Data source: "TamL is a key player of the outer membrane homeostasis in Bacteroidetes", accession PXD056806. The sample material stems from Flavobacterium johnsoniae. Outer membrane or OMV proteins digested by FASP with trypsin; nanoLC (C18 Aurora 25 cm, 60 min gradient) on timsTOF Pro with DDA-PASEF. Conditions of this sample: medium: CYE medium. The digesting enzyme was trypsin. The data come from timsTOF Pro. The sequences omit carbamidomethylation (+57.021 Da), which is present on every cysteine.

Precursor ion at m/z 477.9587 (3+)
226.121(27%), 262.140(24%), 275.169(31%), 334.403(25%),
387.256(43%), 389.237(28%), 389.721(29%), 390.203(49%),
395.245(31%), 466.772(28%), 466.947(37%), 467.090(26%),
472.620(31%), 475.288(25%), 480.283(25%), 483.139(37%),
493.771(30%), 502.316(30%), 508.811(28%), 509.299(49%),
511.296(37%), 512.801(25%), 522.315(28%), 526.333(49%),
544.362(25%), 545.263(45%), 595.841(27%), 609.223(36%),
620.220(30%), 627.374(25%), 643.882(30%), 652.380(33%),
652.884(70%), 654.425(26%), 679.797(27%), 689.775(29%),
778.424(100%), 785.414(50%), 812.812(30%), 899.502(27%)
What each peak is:
389.237 y3
502.316 y4
778.424 y6
389.721 y6 2+
595.841 y10 2+
652.380 y11 2+
526.333 b5
654.425 b6
522.315 b9 2+
509.299 b5-NH3
390.203 internal FEI
First choice: KLGINKFEIIEK [high]
Modifications: none
Molecular formula: C67H114N16O18
Intensity explained: 32%
Cleavages seen: 6 of 11
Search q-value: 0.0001
Stretches of unproven order: G3-N5, F7-E8, I10-K12